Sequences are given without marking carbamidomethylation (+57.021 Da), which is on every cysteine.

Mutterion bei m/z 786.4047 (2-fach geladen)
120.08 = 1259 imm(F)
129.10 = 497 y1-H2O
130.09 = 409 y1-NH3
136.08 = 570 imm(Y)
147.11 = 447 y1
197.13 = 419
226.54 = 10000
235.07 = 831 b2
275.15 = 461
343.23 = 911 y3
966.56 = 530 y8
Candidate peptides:
- SM[Oxidation]EEIYLFSLPVK 90%
Modifications: oxidation on M2
Elemental formula: C73H114N14O22S
Theoretical neutral mass: 1570.7953 Da
Precursor mass error: -0.3 ppm
Share of listed intensity explained: 33%
Bond coverage: 4 of 12
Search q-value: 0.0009
Precursor neutral mass: 1570.795 Da

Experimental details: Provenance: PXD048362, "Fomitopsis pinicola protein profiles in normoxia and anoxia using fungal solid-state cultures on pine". The sample comes from Fomitopsis pinicola. Peptides were generated by digestion with trypsin. The peptides were measured on Orbitrap Exploris 480.